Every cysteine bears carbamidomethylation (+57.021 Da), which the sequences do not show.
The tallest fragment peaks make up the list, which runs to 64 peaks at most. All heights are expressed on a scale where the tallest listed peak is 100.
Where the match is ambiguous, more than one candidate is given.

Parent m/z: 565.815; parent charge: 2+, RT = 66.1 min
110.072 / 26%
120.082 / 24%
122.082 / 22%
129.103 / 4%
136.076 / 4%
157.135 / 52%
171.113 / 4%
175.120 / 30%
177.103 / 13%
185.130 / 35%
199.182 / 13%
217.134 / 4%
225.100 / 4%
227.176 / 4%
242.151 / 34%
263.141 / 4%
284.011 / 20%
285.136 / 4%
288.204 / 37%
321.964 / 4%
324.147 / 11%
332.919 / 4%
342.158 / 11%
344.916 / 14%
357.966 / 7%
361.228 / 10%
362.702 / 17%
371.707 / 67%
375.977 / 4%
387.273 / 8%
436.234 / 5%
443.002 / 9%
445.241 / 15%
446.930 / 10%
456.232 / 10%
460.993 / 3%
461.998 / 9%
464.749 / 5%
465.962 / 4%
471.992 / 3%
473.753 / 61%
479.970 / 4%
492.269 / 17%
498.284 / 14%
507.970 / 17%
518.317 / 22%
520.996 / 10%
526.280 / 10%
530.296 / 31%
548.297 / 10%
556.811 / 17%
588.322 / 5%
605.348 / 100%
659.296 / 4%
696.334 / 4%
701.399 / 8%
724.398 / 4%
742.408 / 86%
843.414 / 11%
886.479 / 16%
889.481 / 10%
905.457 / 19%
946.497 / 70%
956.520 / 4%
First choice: ALGFHSMVIR (confidence 0.99)
Modifications: none
Theoretical neutral mass: 1129.6066 Da
Backbone bonds with an ion: 9 of 9
Ions assigned: imm. H (110.07) | imm. F (120.08) | a2 (157.14) | int. LG (171.11) | y1 (175.12) | b2 (185.13) | int. HS (225.10) | b3 (242.15) | int. FH (285.14) | y2 (288.20) | int. GFH (342.16) | y6-18^2+ (362.70) | y6^2+ (371.71) | y3 (387.27) | y7-18^2+ (436.23) | y7^2+ (445.24) | y8-18^2+ (464.75) | y8^2+ (473.75) | a5 (498.28) | y4 (518.32) | b5 (526.28) | y9^2+ (530.30) | precursor-18^2+ (556.81) | y5-17 (588.32) | y5 (605.35) | y6-18 (724.40) | y6 (742.41) | b8 (843.41) | y7 (889.48) | y8 (946.50) | b9 (956.52)

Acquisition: Sample from Homo sapiens. Fragmentation was done with HCD.